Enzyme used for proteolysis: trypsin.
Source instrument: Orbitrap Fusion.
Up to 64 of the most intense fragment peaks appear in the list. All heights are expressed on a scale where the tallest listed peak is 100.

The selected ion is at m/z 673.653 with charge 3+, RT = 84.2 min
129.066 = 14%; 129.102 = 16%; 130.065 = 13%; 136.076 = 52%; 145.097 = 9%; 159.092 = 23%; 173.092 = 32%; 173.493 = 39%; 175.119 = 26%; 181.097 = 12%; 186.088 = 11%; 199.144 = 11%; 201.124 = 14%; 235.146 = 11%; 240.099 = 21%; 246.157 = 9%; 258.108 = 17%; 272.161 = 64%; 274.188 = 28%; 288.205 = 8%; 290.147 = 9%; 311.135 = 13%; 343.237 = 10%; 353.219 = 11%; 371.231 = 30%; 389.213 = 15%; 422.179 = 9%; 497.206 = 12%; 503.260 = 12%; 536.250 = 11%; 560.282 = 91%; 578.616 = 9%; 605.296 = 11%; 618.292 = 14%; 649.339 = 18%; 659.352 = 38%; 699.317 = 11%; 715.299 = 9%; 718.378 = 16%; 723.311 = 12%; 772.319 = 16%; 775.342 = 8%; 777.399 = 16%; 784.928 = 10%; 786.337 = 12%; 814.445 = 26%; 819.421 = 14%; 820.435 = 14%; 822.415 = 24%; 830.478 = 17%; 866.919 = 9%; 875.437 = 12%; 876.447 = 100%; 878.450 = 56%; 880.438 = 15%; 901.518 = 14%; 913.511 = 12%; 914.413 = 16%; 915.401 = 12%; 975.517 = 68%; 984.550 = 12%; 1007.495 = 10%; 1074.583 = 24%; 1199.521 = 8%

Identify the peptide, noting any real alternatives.
EQAGEAEGAQAVTQLM[+15.9949]VDR
Match confidence: high

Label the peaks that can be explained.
{"y(1)": 175.119, "y(2)": 290.147, "y(3)": 389.213, "y(4)": 536.250, "y(5)": 649.339, "y(6)": 777.399, "y(7)": 878.450, "b(2)": 258.108, "b(7)": 715.299, "b(8)": 772.319, "y(7)-CH4SO": 814.445, "y(8)-CH4SO": 913.511, "y(9)-CH4SO": 984.550, "b(2)-H2O": 240.099, "b(3)-H2O": 311.135, "b(5)-H2O": 497.206}